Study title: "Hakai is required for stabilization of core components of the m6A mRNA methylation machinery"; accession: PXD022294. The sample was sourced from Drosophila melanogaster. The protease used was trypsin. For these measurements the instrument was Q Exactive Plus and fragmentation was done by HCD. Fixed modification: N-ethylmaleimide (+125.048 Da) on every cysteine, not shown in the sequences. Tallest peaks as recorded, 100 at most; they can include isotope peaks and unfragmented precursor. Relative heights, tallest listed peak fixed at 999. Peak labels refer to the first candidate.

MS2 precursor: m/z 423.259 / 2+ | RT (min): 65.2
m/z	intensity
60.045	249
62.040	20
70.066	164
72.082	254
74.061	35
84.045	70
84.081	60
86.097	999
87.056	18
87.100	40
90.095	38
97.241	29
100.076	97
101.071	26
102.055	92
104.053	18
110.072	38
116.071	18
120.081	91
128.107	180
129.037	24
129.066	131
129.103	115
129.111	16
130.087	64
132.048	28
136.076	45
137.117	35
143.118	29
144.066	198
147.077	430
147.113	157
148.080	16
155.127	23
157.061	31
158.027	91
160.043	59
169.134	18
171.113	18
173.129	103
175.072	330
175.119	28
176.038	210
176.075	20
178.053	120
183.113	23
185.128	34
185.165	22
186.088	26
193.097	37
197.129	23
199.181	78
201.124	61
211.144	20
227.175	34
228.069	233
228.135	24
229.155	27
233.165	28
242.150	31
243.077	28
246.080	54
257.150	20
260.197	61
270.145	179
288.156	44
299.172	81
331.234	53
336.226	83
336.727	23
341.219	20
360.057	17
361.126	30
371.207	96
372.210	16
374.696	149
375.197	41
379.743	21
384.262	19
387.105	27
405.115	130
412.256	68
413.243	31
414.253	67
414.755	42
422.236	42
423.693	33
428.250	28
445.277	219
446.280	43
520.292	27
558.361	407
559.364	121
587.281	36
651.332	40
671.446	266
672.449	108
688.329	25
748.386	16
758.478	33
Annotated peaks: 60.045 (a1), 84.081 (imm(K-NH3)), 86.097 (imm(L/I)), 87.056 (imm(N)), 87.100 (imm(L/I) iso1), 129.103 (y1-H2O), 130.087 (y1-NH3), 147.077 (a2), 147.113 (y1), 148.080 (a2 iso1), 157.061 (b2-H2O), 173.129 (internal SL-CO), 175.072 (b2), 176.075 (b2 iso1), 183.113 (internal SL-H2O), 185.128 (internal AL), 186.088 (internal NA), 199.181 (internal LI-CO), 201.124 (internal SL), 227.175 (internal LI), 228.135 (internal IN), 260.197 (y2), 270.145 (b3-H2O), 288.156 (b3), 299.172 (internal INA), 331.234 (y3), 336.226 (y6^2), 336.727 (y6^2 iso1), 341.219 (internal LIN), 379.743 (y7^2), 412.256 (internal LINA), 414.253 (precursor-H2O^2), 414.755 (precursor-H2O^2 iso1), 428.250 (y4-NH3), 445.277 (y4), 446.280 (y4 iso1), 558.361 (y5), 559.364 (y5 iso1), 671.446 (y6), 672.449 (y6 iso1), 758.478 (y7)
Call: SSLINALK
Est. probability: 50%
Alternatives: SSILNAIK (confidence 50%)